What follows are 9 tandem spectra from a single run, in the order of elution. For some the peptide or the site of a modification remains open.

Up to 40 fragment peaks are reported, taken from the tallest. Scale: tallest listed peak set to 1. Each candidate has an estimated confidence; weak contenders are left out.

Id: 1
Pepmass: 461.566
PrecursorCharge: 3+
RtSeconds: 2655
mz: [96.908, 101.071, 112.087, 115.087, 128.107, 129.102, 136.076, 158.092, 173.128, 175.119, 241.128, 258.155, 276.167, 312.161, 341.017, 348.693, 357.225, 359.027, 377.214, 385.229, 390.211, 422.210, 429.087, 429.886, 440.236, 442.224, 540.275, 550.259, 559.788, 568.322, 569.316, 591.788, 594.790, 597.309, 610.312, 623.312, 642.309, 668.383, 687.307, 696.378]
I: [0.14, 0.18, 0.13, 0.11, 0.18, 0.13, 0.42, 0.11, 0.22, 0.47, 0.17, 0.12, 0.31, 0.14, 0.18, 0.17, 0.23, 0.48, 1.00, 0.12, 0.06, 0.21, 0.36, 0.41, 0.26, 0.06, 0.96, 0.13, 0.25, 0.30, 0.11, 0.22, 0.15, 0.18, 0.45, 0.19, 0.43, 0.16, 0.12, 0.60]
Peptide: ITRPGGNM[+15.9949]YTTR [0.90]
Chemical formula: C57H95N19O19S
Matched intensity: 49%
Peptide ends: one end was not made by the enzyme
Identified fragments: immonium R-NH3 at 112.087 | immonium Y at 136.076 | y1-NH3 at 158.092 | y1 at 175.119 | y2-H2O at 258.155 | y2 at 276.167 | b7++ at 348.693 | y3 at 377.214 | b8++ at 422.210 | precursor-CH4SO+++ at 440.236 | y4 at 540.275 | y5-CH4SO at 623.312 | a7 at 668.383 | y5 at 687.307 | b7 at 696.378

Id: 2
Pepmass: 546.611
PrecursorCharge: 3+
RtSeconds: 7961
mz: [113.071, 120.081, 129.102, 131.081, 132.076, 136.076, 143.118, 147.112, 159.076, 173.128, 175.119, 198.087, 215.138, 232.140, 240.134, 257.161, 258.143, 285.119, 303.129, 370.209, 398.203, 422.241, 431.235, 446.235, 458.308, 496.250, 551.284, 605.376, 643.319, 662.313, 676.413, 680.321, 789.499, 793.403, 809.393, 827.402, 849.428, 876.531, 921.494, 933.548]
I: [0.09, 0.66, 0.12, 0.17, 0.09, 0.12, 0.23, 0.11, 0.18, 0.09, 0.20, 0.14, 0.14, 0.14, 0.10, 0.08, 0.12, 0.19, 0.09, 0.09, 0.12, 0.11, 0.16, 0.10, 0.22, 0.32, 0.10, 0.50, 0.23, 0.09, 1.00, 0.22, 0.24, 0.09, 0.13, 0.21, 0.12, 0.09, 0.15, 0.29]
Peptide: not identified

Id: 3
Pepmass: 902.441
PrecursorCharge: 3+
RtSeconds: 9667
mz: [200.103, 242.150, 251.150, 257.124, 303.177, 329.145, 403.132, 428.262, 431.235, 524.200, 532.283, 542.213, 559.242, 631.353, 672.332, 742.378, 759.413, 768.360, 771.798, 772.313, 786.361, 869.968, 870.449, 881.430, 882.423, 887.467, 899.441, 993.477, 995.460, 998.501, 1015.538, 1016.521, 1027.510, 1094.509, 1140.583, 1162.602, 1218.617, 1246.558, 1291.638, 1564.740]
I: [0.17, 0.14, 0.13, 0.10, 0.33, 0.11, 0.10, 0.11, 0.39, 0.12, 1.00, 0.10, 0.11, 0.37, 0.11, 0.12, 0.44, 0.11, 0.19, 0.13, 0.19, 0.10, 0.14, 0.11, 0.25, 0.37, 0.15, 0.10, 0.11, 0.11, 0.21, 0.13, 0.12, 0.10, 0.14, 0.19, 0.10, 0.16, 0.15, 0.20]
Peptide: QAETELNIQLGSEEFQQQVTQQR via the M+1 peak [0.98]
Chemical formula: C113H182N34O43
Matched intensity: 77%
Identified fragments: b2 at 200.103 | int(IQ) at 242.150 | int(QQ) at 257.124 | y2 at 303.177 | b3 at 329.145 | y3 at 431.235 | y4 at 532.283 | b5-NH3 at 542.213 | b5 at 559.242 | y5 at 631.353 | y6-NH3 at 742.378 | y6 at 759.413 | b7-H2O at 768.360 | b7 at 786.361 | y7-NH3 at 870.449 | b8-H2O at 881.430 | b8-NH3 at 882.423 | y7 at 887.467 | b8 at 899.441 | y8-NH3 at 998.501 | y8 at 1015.538 | b9 at 1027.510 | b10 at 1140.583 | y9 at 1162.602 | y10 at 1291.638 | y13 at 1564.740

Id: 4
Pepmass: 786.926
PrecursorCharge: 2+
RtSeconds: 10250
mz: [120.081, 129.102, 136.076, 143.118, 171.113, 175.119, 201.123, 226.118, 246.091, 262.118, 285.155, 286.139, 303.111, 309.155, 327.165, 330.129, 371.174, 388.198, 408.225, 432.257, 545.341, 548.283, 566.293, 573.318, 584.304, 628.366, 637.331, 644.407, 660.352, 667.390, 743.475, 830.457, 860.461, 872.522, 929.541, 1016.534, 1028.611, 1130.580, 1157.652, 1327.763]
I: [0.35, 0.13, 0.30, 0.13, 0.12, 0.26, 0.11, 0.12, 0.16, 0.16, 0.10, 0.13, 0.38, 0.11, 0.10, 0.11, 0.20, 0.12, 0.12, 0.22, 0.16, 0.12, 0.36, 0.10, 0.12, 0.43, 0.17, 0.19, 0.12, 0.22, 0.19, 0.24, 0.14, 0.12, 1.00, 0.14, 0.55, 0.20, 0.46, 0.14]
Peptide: no reliable match

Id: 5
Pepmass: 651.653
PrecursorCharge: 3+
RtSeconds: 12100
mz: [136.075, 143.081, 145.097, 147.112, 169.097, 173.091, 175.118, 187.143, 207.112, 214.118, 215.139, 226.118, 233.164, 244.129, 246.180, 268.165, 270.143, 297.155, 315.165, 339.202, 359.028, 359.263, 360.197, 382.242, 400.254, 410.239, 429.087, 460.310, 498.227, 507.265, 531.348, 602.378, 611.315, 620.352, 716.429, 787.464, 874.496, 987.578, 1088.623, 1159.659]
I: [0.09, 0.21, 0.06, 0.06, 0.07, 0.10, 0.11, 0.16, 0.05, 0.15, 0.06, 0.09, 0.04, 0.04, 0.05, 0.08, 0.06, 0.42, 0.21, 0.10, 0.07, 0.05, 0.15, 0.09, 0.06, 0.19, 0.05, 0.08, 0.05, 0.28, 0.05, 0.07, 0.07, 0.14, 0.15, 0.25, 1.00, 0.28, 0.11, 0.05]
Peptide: GNSLLFGDEGNDLLFGQR via the M+1 peak [0.30] / GN[+0.9840]SLLFGDEGNDLLFGQR [0.15] / GNSLLFGDEGN[+0.9840]DLLFGQR [0.10]
The 1 Da shift has two readings: isotope or deamidation.
Identified fragments (best match): y1 at 175.118 | y3 at 360.197 | y4 at 507.265 | y5 at 620.352

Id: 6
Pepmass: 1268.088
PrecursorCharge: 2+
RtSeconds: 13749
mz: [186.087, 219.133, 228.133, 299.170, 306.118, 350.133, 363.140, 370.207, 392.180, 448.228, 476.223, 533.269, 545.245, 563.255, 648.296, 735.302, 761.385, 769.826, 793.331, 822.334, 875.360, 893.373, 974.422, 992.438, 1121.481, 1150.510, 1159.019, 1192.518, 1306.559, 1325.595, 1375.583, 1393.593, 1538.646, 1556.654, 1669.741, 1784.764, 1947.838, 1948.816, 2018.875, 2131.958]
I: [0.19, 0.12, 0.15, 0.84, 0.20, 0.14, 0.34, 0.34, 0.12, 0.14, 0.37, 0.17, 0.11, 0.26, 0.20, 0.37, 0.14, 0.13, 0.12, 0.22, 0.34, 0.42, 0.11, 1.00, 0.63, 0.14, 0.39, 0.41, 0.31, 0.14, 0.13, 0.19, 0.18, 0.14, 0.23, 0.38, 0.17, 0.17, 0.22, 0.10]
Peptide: AN[-17.0265]HGLSGDSAVEANSYLDYAINALS [0.70]
Identified fragments: int(AN) at 186.087 | y2 at 219.133 | int(IN) at 228.133 | int(AIN) at 299.170 | b3 at 306.118 | int(DYA) at 350.133 | b4 at 363.140 | int(AINA) at 370.207 | int(YLD) at 392.180 | a5 at 448.228 | b5 at 476.223 | b6-H2O at 545.245 | b6 at 563.255 | b8 at 735.302 | b16-H2O++ at 769.826 | b9 at 822.334 | b10-H2O at 875.360 | b10 at 893.373 | b19++ at 974.422 | b11 at 992.438 | b12 at 1121.481 | b23-NH3++ at 1150.510 | b23++ at 1159.019 | b13 at 1192.518 | b14 at 1306.559 | b15-H2O at 1375.583 | b15 at 1393.593 | b16-H2O at 1538.646 | b16 at 1556.654 | b17 at 1669.741 | b18 at 1784.764 | b19 at 1947.838 | b20 at 2018.875 | b21 at 2131.958

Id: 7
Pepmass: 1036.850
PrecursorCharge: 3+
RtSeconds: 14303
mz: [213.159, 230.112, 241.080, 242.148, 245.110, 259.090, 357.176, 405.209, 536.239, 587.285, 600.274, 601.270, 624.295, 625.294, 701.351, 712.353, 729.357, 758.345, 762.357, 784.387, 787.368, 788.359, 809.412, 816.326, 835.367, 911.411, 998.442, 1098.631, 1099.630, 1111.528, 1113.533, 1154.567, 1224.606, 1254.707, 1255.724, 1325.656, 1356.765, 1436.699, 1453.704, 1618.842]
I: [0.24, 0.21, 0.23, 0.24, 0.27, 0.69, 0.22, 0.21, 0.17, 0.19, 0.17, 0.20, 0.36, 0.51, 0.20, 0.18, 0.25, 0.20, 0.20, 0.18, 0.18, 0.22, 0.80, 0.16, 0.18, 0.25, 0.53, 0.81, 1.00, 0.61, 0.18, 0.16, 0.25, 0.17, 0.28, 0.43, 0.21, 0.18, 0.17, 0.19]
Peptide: VMQKEIGKPDN[+0.9840]ATEIQTLLSDFLEEMK [0.60] / VMQ[+0.9840]KEIGKPDNATEIQTLLSDFLEEMK [0.15] / VMQKEIGKPDNATEIQTLLSDFLEEMK via the M+1 peak [0.05]
Identified fragments (best match): y4 at 536.239 | y7 at 911.411 | y8 at 998.442 | y9 at 1111.528 | y10 at 1224.606 | y11 at 1325.656 | y12-NH3 at 1436.699 | y12 at 1453.704

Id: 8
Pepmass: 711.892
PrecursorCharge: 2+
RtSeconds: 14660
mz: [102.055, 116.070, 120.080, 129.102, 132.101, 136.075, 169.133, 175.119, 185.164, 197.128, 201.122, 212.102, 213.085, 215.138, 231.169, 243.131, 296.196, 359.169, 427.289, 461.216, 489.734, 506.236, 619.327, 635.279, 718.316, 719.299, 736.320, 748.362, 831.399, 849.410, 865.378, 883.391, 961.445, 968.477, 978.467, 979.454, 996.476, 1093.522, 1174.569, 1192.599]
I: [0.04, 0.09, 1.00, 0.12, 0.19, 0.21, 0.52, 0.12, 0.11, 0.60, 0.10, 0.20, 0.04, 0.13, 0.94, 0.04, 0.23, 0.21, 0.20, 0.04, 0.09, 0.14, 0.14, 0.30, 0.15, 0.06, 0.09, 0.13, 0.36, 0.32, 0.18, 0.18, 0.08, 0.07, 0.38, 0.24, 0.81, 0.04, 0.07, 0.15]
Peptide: LPNFFETFPVVL [0.90]
Chemical formula: C72H103N13O17
Matched intensity: 77%
Peptide ends: one end was not made by the enzyme
Identified fragments: immonium E at 102.055 | immonium F at 120.080 | y1 at 132.101 | int(PV-CO) at 169.133 | int(PV) at 197.128 | int(PN) at 212.102 | y2 at 231.169 | int(PVV) at 296.196 | int(PNF) at 359.169 | y4 at 427.289 | int(PNFF) at 506.236 | int(PNFFE) at 635.279 | b6 at 748.362 | b7-H2O at 831.399 | b7 at 849.410 | a8 at 968.477 | b8-H2O at 978.467 | b8-NH3 at 979.454 | b8 at 996.476 | b9 at 1093.522 | b10 at 1192.599

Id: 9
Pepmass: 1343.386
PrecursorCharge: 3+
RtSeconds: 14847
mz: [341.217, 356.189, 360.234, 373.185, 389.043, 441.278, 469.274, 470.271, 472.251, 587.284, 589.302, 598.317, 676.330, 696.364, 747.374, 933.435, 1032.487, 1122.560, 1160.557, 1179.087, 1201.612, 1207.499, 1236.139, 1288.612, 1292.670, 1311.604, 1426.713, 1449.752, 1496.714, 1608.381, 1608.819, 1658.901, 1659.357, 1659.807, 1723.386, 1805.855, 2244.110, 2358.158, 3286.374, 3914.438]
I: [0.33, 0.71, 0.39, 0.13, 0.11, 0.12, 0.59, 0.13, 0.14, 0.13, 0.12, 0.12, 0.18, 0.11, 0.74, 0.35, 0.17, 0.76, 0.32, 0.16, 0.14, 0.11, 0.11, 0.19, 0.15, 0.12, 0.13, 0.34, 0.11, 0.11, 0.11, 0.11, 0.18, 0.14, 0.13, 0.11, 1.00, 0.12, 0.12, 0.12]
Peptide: IQNLLETGFLEGQILIPQFVLEELQQVADASNDGKR via the M+2 peak [0.65] / IQNLLETGFLEGQ[+0.9840]ILIPQFVLEELQQVADASNDGKR via the M+1 peak [0.25]
The 1 Da shift has two readings: isotope or deamidation.
Identified fragments (best match): int(NLL) at 341.217 | b3 at 356.189 | y3 at 360.234 | int(PQF) at 373.185 | a4 at 441.278 | b4 at 469.274 | int(PQFV) at 472.251 | y5 at 589.302 | y6 at 676.330 | y7 at 747.374 | y9 at 933.435 | y10 at 1032.487 | y20++ at 1122.560 | y11 at 1160.557 | y21++ at 1179.087 | y12 at 1288.612 | b13-NH3 at 1426.713 | y15 at 1659.807 | y20 at 2244.110

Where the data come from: The sample comes from Phormidium sp. OSCR. Sample conditions: material: cell pellet; treatment: 13C-bicarbonate (2% 13C); setting: stirred photobioreactor, 16:8 h light:dark. Proteins were subjected to digestion with trypsin. Setup: Q Exactive, HCD.